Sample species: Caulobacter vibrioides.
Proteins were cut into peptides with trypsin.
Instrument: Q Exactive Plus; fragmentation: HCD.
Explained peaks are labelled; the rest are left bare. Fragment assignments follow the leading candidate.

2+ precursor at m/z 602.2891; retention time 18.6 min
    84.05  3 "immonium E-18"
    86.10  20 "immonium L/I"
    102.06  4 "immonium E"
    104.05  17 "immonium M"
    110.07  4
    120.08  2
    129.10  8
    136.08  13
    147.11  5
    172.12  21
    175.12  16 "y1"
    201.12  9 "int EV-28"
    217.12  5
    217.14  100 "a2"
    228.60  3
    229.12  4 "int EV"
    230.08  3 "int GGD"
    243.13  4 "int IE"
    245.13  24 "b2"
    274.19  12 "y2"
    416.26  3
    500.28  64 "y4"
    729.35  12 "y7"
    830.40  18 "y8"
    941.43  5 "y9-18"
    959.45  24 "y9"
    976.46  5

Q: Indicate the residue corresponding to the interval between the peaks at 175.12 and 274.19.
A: That is a gap of 99.07, so it matches valine (V) (residue mass 99.07).

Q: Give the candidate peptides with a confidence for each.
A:
1. MIETGGDPEVR	0.99

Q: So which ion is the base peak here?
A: It is a2 at m/z 217.14: the first 2 residues (MI), charge 1+, minus CO.